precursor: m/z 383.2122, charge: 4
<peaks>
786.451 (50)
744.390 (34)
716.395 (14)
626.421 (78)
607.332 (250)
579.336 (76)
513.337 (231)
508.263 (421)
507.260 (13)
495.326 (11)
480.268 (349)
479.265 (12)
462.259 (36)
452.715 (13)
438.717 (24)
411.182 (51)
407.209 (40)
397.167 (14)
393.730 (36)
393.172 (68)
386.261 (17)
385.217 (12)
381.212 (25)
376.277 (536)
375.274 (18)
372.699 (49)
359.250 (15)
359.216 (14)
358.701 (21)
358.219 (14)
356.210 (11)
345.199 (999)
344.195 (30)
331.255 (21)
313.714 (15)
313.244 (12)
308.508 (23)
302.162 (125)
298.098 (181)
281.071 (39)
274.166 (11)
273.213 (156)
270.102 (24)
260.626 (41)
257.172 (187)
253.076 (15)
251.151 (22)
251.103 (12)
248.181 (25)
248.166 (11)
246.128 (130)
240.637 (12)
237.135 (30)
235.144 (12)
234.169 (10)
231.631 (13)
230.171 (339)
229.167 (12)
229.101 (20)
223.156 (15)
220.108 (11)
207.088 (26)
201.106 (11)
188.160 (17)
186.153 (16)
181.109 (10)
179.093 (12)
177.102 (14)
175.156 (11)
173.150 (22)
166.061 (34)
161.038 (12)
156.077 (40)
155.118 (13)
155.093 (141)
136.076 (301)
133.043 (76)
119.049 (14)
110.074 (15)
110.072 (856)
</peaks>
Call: [TMT6plex]-DYVHC[Carbamidomethyl]LHK[TMT6plex] (prob. 99%)
Modifications: a TMT 6/10/11-plex tag on the N-terminus, carbamidomethylation on C5 and a TMT 6/10/11-plex tag on K8
Monoisotopic mass: 1528.8226 Da
Mass error: -1.9 ppm
Matched intensity: 79%
Backbone bonds with an ion: 7 of 7
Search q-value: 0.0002
Order not shown by the fragments: none
Fragment matches: 110.072 [H immonium], 133.043 [C(cam) immonium], 136.076 [Y immonium], 223.156 [LH-CO internal], 230.171 [intact tag], 231.631 [y5++++], 237.135 [VH internal], 251.151 [LH internal], 257.172 [y2++], 270.102 [HC[Carbamidomethyl]-CO internal], 298.098 [HC[Carbamidomethyl] internal], 308.508 [y5+++], 313.714 [y3++], 345.199 [b1], 359.250 [y1-NH3], 372.699 [b4++], 376.277 [y1], 385.217 [y4-NH3++], 393.730 [y4++], 397.167 [VHC[Carbamidomethyl] internal], 411.182 [HC[Carbamidomethyl]L internal], 452.715 [b5++], 462.259 [y5++], 480.268 [a2], 495.326 [y2-H2O], 508.263 [b2], 513.337 [y2], 579.336 [a3], 607.332 [b3], 626.421 [y3], 716.395 [a4], 744.390 [b4], 786.451 [y4]

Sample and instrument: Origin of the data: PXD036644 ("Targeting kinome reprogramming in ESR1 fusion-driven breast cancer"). The study covers Homo sapiens and Mus musculus. Proteins were cut into peptides with trypsin. The peptide ions were fragmented by HCD; the mass spectrometer was LTQ Orbitrap.